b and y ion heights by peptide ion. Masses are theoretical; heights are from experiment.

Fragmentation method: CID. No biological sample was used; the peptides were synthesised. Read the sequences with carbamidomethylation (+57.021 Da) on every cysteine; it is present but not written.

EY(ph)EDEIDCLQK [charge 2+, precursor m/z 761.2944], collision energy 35
add_peak(275.171, 4) <y2>
add_peak(373.080, 6) <b2>
add_peak(388.255, 4) <y3>
add_peak(388.702, 2) <y6^2>
add_peak(502.122, 6) <b3>
add_peak(548.286, 25) <y4>
add_peak(575.258, 2) <y9^2>
add_peak(617.149, 4) <b4>
add_peak(663.313, 100) <y5>
add_peak(746.192, 11) <b5>
add_peak(776.397, 45) <y6>
add_peak(859.276, 12) <b6>
add_peak(905.440, 15) <y7>
add_peak(974.303, 4) <b7>
add_peak(1020.467, 15) <y8>
add_peak(1134.333, 2) <b8>
add_peak(1149.509, 10) <y9>
add_peak(1247.417, 3) <b9>
add_peak(1375.476, 6) <b10>

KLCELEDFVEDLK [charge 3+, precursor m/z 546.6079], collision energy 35
add_peak(242.186, 2) <b2>
add_peak(260.197, 7) <y2>
add_peak(302.171, 12) <y5^2>
add_peak(322.675, 4) <b5^2>
add_peak(375.224, 24) <y3>
add_peak(375.705, 5) <y6^2>
add_peak(387.197, 23) <b6^2>
add_peak(402.217, 6) <b3>
add_peak(433.219, 36) <y7^2>
add_peak(444.710, 21) <b7^2>
add_peak(497.740, 6) <y8^2>
add_peak(504.266, 100) <y4>
add_peak(518.244, 66) <b8^2>
add_peak(531.260, 12) <b4>
add_peak(567.779, 35) <b9^2>
add_peak(603.335, 71) <y5>
add_peak(618.803, 2) <y10^2>
add_peak(632.300, 10) <b10^2>
add_peak(644.344, 18) <b5>
add_peak(689.813, 12) <b11^2>
add_peak(698.819, 2) <y11^2>
add_peak(746.355, 16) <b12^2>
add_peak(750.403, 19) <y6>
add_peak(773.386, 23) <b6>
add_peak(865.430, 27) <y7>
add_peak(888.413, 21) <b7>
add_peak(994.473, 3) <y8>
add_peak(1035.482, 12) <b8>

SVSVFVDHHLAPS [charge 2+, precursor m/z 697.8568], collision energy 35
add_peak(203.103, 14) <y2>
add_peak(274.140, 7) <y3>
add_peak(373.208, 1) <b4>
add_peak(436.219, 2) <b8^2>
add_peak(438.222, 1) <y8^2>
add_peak(504.749, 5) <b9^2>
add_peak(511.756, 3) <y9^2>
add_peak(520.277, 5) <b5>
add_peak(524.283, 3) <y5>
add_peak(561.291, 20) <y10^2>
add_peak(596.809, 81) <b11^2>
add_peak(604.807, 18) <y11^2>
add_peak(619.345, 11) <b6>
add_peak(645.336, 24) <b12^2>
add_peak(654.341, 10) <y12^2>
add_peak(661.342, 13) <y6>
add_peak(734.372, 3) <b7>
add_peak(776.369, 9) <y7>
add_peak(871.431, 11) <b8>
add_peak(875.437, 19) <y8>
add_peak(1008.490, 8) <b9>
add_peak(1022.505, 17) <y9>
add_peak(1121.574, 23) <y10>
add_peak(1192.611, 100) <b11>
add_peak(1208.606, 3) <y11>

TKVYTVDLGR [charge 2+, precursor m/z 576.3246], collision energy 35
add_peak(230.150, 27) <b2>
add_peak(232.140, 1) <y2>
add_peak(329.218, 28) <b3>
add_peak(330.687, 4) <y6^2>
add_peak(345.224, 23) <y3>
add_peak(346.703, 3) <b6^2>
add_peak(412.219, 1) <y7^2>
add_peak(460.251, 12) <y4>
add_peak(460.758, 4) <b8^2>
add_peak(461.753, 2) <y8^2>
add_peak(492.282, 14) <b4>
add_peak(525.801, 14) <y9^2>
add_peak(559.320, 35) <y5>
add_peak(593.329, 4) <b5>
add_peak(660.367, 30) <y6>
add_peak(692.398, 6) <b6>
add_peak(807.425, 17) <b7>
add_peak(823.431, 100) <y7>
add_peak(920.509, 2) <b8>
add_peak(922.499, 97) <y8>

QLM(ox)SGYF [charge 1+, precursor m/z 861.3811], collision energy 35
add_peak(329.150, 1) <y2>
add_peak(389.185, 7) <b3>
add_peak(473.203, 4) <y4>
add_peak(476.217, 3) <b4>
add_peak(533.239, 9) <b5>
add_peak(620.238, 18) <y5>
add_peak(696.302, 100) <b6>
add_peak(733.323, 2) <y6>

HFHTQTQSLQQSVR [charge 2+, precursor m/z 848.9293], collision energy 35
add_peak(285.135, 20) <b2>
add_peak(361.219, 4) <y3>
add_peak(422.194, 2) <b3>
add_peak(440.707, 2) <b7^2>
add_peak(484.223, 2) <b8^2>
add_peak(489.278, 9) <y4>
add_peak(523.241, 3) <b4>
add_peak(540.765, 1) <b9^2>
add_peak(604.794, 2) <b10^2>
add_peak(617.337, 14) <y5>
add_peak(651.300, 7) <b5>
add_peak(668.823, 2) <b11^2>
add_peak(706.866, 100) <y12^2>
add_peak(730.421, 7) <y6>
add_peak(752.347, 4) <b6>
add_peak(761.873, 7) <b13^2>
add_peak(780.400, 32) <y13^2>
add_peak(817.453, 33) <y7>
add_peak(880.406, 7) <b7>
add_peak(945.511, 15) <y8>
add_peak(967.438, 3) <b8>
add_peak(1046.559, 34) <y9>
add_peak(1080.522, 6) <b9>
add_peak(1174.617, 31) <y10>
add_peak(1208.581, 6) <b10>
add_peak(1275.665, 47) <y11>
add_peak(1336.639, 5) <b11>
add_peak(1412.724, 46) <y12>
add_peak(1522.740, 3) <b13>

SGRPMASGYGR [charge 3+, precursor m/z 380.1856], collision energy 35
add_peak(145.061, 6) <b2>
add_peak(175.119, 1) <y1>
add_peak(198.106, 7) <y3^2>
add_peak(199.611, 2) <b4^2>
add_peak(226.616, 8) <y4^2>
add_peak(232.140, 32) <y2>
add_peak(265.131, 18) <b5^2>
add_peak(270.132, 71) <y5^2>
add_peak(301.162, 64) <b3>
add_peak(305.651, 13) <y6^2>
add_peak(344.166, 100) <b7^2>
add_peak(371.171, 1) <y7^2>
add_peak(372.677, 26) <b8^2>
add_peak(395.204, 58) <y3>
add_peak(419.697, 2) <y8^2>
add_peak(452.225, 68) <y4>
add_peak(454.208, 20) <b9^2>
add_peak(482.719, 1) <b10^2>
add_peak(497.748, 3) <y9^2>
add_peak(526.259, 4) <y10^2>
add_peak(529.255, 31) <b5>
add_peak(539.257, 45) <y5>
add_peak(600.292, 47) <b6>
add_peak(610.294, 9) <y6>
add_peak(687.324, 7) <b7>
add_peak(744.346, 3) <b8>

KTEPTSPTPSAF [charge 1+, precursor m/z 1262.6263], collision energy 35
add_peak(421.208, 19) <y4>
add_peak(522.256, 3) <y5>
add_peak(557.293, 4) <b5>
add_peak(619.309, 28) <y6>
add_peak(644.325, 18) <b6>
add_peak(706.341, 21) <y7>
add_peak(741.378, 5) <b7>
add_peak(807.388, 4) <y8>
add_peak(842.425, 49) <b8>
add_peak(904.441, 100) <y9>
add_peak(939.478, 2) <b9>
add_peak(1026.510, 15) <b10>
add_peak(1033.484, 12) <y10>
add_peak(1097.547, 69) <b11>
add_peak(1134.531, 13) <y11>